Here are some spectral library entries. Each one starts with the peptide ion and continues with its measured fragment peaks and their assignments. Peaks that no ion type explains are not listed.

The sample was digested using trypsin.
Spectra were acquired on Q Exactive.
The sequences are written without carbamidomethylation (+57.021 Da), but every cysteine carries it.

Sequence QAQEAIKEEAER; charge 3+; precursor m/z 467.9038
175.118(72) = y1
183.076(18) = b2-NH3
311.134(25) = b3-NH3
372.680(5) = y6-NH3++
375.197(21) = y3
381.191(57) = y6++
437.734(5) = y7++
461.899(83) = precursor-H2O+++
462.234(100) = precursor-H2O+++ iso1
473.250(13) = y8++
504.239(35) = y4
510.230(37) = b5-H2O
528.768(15) = y9-H2O++
537.775(36) = y9++
593.289(22) = y10-NH3++
623.310(6) = b6-H2O
633.282(90) = y5
761.375(50) = y6
Conf.: 0.99

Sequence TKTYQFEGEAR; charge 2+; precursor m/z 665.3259
175.118(16) = y1
212.139(9) = b2-H2O
230.149(51) = b2
246.155(24) = y2
331.196(14) = b3
432.219(10) = y4
561.260(8) = y5
656.315(6) = precursor-H2O++
656.816(8) = precursor-H2O++ iso1
708.327(36) = y6
836.384(25) = y7
999.448(51) = y8
1082.483(9) = y9-H2O
1100.495(100) = y9
Conf.: 0.99

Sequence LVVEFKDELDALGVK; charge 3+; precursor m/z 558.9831
147.112(9) = y1
185.164(100) = a2
201.123(15) = internal VE-CO
213.159(36) = b2
229.117(24) = internal VE
276.169(14) = internal FK
303.201(13) = y3
487.322(13) = y5
544.301(11) = y10++
602.350(10) = y6
617.835(37) = y11++
673.350(18) = y12-H2O++
682.357(5) = y12++
715.430(6) = y7
731.891(53) = y13++
781.422(6) = y14++
844.472(6) = y8
959.502(44) = y9
1087.594(10) = y10
1234.661(3) = y11
Conf.: 0.99

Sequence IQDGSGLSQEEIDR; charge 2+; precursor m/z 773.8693
175.118(26) = y1
225.122(10) = b2-NH3
242.148(32) = b2
290.144(6) = y2
532.270(3) = y4
661.312(7) = y5
708.321(16) = y13-H2O++
717.327(13) = y13++
876.401(39) = y7
989.483(6) = y8
1046.508(16) = y9
1133.546(3) = y10
1190.565(11) = y11
1288.560(6) = y12-NH3
1305.586(100) = y12
1416.605(3) = y13-NH3
Conf.: 0.99

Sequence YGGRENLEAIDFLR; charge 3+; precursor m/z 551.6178
157.133(23) = internal AI-CO
175.118(54) = y1
185.128(5) = internal AI
201.122(17) = internal ID-CO
229.117(5) = internal ID
288.201(5) = y2
435.269(68) = y3
663.381(50) = y5
677.296(37) = b6
734.416(100) = y6
745.386(49) = y13++
762.382(5) = a7
790.381(23) = b7
863.457(28) = y7
919.418(22) = b8
990.455(12) = b9
Conf.: 0.99

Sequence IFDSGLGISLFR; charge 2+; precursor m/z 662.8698
175.118(10) = y1
233.163(68) = a2
258.143(4) = internal SGL
261.158(18) = b2
263.101(2) = internal FD
322.185(2) = y2
373.171(2) = internal DSGL
376.184(9) = b3
522.300(24) = y4
635.384(9) = y5
692.405(70) = y6
805.488(15) = y7
862.509(30) = y8
949.542(49) = y9
1046.555(3) = y10-H2O
1064.568(100) = y10
1211.637(28) = y11
Conf.: 0.99